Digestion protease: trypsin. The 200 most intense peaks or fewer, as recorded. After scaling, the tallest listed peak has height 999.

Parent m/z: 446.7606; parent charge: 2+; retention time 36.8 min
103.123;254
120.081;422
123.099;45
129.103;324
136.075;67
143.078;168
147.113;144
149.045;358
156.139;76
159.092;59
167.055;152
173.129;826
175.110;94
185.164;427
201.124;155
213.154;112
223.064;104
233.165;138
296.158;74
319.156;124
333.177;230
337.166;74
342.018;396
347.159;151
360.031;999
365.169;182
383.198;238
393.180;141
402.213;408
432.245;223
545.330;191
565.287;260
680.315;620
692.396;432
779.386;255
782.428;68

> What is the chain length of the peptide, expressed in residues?
Residues: 8.

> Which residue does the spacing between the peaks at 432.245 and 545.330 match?
The difference is 113.085, which corresponds to leucine or isoleucine (L/I), residue mass 113.084.

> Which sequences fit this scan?
SLFLVADK (confidence 99%)

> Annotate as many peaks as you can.
m/z 147.113: y1
m/z 333.177: y3
m/z 432.245: y4
m/z 545.330: y5
m/z 692.396: y6
m/z 201.124: b2
m/z 129.103: y1-H2O
m/z 173.129: a2
m/z 120.081: imm(F)